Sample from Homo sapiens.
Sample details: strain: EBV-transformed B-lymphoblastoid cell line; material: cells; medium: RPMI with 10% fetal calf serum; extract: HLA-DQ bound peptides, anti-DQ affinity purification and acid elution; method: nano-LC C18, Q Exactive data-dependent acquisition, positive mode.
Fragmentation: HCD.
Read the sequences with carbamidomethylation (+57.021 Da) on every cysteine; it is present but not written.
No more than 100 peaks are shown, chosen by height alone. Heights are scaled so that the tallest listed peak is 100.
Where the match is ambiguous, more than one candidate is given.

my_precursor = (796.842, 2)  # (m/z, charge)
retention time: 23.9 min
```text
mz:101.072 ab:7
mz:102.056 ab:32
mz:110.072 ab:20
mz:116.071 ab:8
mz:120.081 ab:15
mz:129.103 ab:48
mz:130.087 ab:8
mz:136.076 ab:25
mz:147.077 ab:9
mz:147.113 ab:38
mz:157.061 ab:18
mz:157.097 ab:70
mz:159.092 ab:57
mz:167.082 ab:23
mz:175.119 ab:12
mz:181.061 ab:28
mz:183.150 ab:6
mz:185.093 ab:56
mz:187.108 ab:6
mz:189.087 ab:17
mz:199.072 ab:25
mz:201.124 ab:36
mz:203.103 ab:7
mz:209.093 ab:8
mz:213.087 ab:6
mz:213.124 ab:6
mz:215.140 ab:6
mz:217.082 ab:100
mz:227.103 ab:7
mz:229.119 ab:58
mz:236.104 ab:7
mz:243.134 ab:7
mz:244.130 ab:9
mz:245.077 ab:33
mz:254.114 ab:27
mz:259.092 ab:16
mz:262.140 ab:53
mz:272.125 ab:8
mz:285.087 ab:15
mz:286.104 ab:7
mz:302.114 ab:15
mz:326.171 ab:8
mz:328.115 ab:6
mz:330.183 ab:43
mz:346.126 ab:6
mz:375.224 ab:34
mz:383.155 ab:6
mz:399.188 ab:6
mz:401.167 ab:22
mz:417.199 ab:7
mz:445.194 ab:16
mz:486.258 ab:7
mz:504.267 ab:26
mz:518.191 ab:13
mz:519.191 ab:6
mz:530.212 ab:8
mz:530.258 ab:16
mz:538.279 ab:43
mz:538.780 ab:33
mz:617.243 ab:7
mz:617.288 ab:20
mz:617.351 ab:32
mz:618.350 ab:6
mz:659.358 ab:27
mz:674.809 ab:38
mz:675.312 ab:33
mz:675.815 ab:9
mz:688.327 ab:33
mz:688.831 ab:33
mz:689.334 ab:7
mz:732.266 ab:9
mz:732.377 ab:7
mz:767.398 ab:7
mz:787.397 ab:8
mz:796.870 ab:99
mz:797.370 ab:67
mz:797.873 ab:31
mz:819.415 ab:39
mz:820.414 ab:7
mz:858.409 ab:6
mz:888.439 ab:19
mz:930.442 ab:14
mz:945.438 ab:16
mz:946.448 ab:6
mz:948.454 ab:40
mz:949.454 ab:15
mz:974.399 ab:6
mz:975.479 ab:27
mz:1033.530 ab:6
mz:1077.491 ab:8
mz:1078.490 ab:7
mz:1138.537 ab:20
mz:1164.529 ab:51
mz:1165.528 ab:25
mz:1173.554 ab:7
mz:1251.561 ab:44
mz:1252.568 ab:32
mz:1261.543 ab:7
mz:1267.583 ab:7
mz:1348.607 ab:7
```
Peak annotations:
y1 +K	147.11
y2 +D	262.14
y3 +I	375.22
y4 +E	504.27
y5 +L	617.35
y6 +D	732.38
y7 +S	819.42
y8 +E	948.45
y9 +E	1077.49
y10 +S	1164.53
y11 +S	1251.56
y12 +P	1348.61
y12++	674.81
b2 +DE	245.08
y1-H2O	129.10
y1-NH3	130.09
y2-H2O	244.13
y4-H2O	486.26
y8-H2O	930.44
a2	217.08
internal PSS-H2O	254.11
internal PSS	272.13
internal SEE-H2O	328.12
internal SEE	346.13
internal EPSS	401.17
internal ESDL	445.19
internal PSSEE	530.21
internal PSSEES	617.24
Imm-E	102.06
y5 iso1	618.35
y12++ iso1	675.31
y12++ iso2	675.82
y7 iso1	820.41
y8 iso1	949.45
y9 iso1	1078.49
y10 iso1	1165.53
y11 iso1	1252.57
Candidate peptides:
1. DEPSSEESDLEIDK (prob. 90%)
Elemental formula: C64H101N15O32
Theoretical neutral mass: 1591.6737 Da
Bonds covered: 12 of 13
Observed mass: 1591.669 Da